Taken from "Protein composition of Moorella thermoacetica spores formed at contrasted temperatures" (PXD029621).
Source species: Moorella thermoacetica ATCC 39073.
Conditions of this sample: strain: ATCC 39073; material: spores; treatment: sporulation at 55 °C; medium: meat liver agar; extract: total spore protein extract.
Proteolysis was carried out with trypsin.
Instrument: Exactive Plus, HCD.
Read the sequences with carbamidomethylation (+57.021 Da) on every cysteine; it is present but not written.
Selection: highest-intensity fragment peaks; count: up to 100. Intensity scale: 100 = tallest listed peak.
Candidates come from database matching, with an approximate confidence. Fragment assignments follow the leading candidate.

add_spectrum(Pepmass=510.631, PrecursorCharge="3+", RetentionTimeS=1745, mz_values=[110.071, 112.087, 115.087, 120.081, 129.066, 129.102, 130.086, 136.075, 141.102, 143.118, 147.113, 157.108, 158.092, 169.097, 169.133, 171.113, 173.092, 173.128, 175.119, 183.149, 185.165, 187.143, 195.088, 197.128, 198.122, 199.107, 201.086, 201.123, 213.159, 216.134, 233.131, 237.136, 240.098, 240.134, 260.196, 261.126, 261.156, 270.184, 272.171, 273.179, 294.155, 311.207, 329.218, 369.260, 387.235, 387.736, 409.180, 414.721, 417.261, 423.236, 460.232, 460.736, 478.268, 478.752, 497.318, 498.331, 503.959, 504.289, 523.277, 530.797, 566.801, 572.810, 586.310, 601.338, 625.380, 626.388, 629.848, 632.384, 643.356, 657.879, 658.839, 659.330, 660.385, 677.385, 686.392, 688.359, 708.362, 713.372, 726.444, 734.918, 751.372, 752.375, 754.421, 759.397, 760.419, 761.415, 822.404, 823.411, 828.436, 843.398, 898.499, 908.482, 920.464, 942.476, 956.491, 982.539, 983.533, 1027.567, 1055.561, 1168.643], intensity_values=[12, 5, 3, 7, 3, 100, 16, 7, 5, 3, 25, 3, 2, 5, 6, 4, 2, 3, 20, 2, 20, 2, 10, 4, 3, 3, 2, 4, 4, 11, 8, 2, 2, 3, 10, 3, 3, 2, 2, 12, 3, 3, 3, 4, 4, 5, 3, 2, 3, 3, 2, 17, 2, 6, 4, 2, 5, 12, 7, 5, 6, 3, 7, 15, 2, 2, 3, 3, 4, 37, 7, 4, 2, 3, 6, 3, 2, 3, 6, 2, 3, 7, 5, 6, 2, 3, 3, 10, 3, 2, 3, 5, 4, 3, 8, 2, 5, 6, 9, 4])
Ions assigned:
112.087,Imm-R-NH3
120.081,Imm-F
129.102,y1-H2O
130.086,y1-NH3
147.113,y1
198.122,b2-H2O
199.107,b2-NH3
216.134,b2
260.196,y2
311.207,b3-H2O
329.218,b3
417.261,internal LFR
586.310,b10^2
601.338,y10^2
632.384,b5
657.879,y11^2
898.499,y8
Peptide call: SKLFRPANEQVIK - 0.99
Elemental formula: C69H116N20O19 | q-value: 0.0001 | Protein: Large ribosomal subunit protein bL20 (rplT, Q2RHN2) | Residues: 29-41 | Taxon: Moorella thermoacetica | Precursor neutral mass: 1528.871 Da | Stretches of unproven order: S1-K2, F4-R5, P6-Q10